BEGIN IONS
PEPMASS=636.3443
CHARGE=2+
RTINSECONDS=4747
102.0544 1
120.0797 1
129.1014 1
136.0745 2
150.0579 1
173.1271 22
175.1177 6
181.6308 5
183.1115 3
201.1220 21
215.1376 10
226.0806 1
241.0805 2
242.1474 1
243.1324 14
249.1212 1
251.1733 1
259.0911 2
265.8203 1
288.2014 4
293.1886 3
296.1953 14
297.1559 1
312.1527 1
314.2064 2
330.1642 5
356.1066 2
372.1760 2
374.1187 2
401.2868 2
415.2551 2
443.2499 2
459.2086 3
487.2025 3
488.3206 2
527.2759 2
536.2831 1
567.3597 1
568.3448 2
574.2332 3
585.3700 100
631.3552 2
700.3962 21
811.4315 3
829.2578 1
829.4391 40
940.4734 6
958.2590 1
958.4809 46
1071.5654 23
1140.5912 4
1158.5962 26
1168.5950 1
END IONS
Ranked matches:
1) ISLEEDPSLLR (confidence 99%)
PTMs: none | Theoretical neutral mass: 1270.6769 Da | Precursor mass error: -2.2 ppm | Cleavages seen: 10 of 10 | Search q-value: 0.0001 | Residues the ladder does not order: none
Peak labels: [(102.0544, "Imm-E"), (173.1271, "a2"), (175.1177, "y1"), (183.1115, "b2-H2O"), (201.1220, "b2"), (215.1376, "internal LE-CO"), (241.0805, "internal EE-H2O"), (243.1324, "internal LE"), (259.0911, "internal EE"), (288.2014, "y2"), (293.1886, "y5^2+"), (296.1953, "b3-H2O"), (312.1527, "internal SLE-H2O"), (314.2064, "b3"), (330.1642, "internal SLE"), (356.1066, "internal EED-H2O"), (372.1760, "internal LEE"), (374.1187, "internal EED"), (401.2868, "y3"), (415.2551, "a4"), (443.2499, "b4"), (459.2086, "internal SLEE"), (487.2025, "internal LEED"), (488.3206, "y4"), (527.2759, "y9-H2O^2+"), (536.2831, "y9^2+"), (567.3597, "y5-H2O"), (568.3448, "y5-NH3"), (585.3700, "y5"), (700.3962, "y6"), (811.4315, "y7-H2O"), (829.4391, "y7"), (940.4734, "y8-H2O"), (958.4809, "y8"), (1071.5654, "y9"), (1140.5912, "y10-H2O"), (1158.5962, "y10")]

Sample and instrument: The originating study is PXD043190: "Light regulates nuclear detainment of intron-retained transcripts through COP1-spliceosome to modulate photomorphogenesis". Sample origin: Arabidopsis thaliana. Recorded for this sample: genotype: DCS1 overexpression (YFP tag); treatment: immunoprecipitation bait DCS1 (YFP tag). Digestion: trypsin. Setup: Orbitrap Fusion, HCD.